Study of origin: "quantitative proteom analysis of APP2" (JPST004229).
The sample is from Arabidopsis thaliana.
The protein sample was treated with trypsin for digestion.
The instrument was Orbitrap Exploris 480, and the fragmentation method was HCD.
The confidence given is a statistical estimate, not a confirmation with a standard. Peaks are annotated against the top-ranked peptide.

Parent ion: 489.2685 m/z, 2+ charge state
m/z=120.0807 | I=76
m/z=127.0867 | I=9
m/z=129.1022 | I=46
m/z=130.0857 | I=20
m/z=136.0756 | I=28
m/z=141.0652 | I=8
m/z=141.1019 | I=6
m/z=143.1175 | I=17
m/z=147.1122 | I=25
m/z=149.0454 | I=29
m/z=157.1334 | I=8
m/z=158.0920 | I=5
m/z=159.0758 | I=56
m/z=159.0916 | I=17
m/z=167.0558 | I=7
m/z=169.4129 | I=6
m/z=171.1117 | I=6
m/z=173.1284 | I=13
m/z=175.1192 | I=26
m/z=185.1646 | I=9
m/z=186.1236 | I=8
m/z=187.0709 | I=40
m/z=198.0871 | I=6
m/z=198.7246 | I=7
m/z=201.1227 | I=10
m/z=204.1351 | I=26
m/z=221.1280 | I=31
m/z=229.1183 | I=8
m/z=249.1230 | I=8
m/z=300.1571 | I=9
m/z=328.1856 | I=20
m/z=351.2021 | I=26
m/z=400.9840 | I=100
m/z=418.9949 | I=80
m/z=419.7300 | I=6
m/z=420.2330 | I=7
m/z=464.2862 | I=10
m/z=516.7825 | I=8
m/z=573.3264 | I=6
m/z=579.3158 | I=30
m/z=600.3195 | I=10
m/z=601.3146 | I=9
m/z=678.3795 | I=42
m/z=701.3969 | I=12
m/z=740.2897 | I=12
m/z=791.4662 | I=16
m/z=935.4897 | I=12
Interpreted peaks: 147.11 [y1 +K] | 204.14 [y2 +G] | 351.20 [y3 +F] | 464.29 [y4 +L] | 579.32 [y5 +D] | 678.38 [y6 +V] | 791.47 [y7 +L] | 187.07 [b2 +DA] | 300.16 [b3 +L] | 129.10 [y1-H2O] | 130.09 [y1-NH3] | 186.12 [y2-H2O] | 159.08 [a2] | 328.19 [int. LVD] | 120.08 [immonium F]
Interpretation: DALVDLFGK
Confidence in the match: 99%
Mods: none
Elemental formula: C45H72N10O14
Bond coverage: 7 of 8
Protein match: Ribosomal RNA small subunit methyltransferase G (At2g45990, A0A178W200)
Position in protein: 113-121
Organism: Arabidopsis thaliana